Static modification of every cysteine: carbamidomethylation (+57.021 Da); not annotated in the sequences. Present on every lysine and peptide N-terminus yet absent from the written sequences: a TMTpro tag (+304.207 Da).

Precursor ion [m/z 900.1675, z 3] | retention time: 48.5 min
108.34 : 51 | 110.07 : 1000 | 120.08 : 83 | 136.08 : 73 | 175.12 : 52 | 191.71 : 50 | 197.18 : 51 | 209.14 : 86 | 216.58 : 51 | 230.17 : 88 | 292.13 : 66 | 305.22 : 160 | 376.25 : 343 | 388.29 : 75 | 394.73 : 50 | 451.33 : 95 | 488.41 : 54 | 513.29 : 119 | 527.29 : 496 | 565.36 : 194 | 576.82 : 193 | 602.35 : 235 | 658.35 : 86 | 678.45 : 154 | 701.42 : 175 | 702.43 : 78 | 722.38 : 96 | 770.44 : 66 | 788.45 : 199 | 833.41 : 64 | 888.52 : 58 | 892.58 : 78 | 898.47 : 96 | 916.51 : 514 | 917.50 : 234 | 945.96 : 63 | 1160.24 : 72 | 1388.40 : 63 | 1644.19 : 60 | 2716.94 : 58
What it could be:
1) APEVSQHVYQAYETILKN [confident, 99%]
Modified residues: only the fixed ones
Theoretical neutral mass: 2697.4623 Da
Precursor mass error: +6.8 ppm
Explained intensity: 71%
Bond coverage: 12 of 17
Source protein: AP-1 complex subunit beta-1 (Ap1b1, O35643)
Residues: 926-943
Taxon: Mus musculus
Stretches of unproven order: P2-E3, A11-E13, T14-I15, K17-N18
Interpreted peaks: 110.07 Imm-H; 136.08 Imm-Y; 292.13 YQ internal; 305.22 cleaved tag; 376.25 b1; 527.29 b7++; 565.36 y2; 576.82 b8++; 602.35 b3; 658.35 b9++; 678.45 y3; 701.42 b4; 722.38 b10++; 770.44 b5-H2O; 788.45 b5; 892.58 y5; 916.51 b6; 945.96 b14-NH3++

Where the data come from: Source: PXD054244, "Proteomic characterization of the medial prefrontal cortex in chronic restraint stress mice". The sample was prepared from Mus musculus. Conditions of this sample: material: medial prefrontal cortex. Enzyme used for proteolysis: trypsin. MS instrument: Orbitrap Fusion Lumos.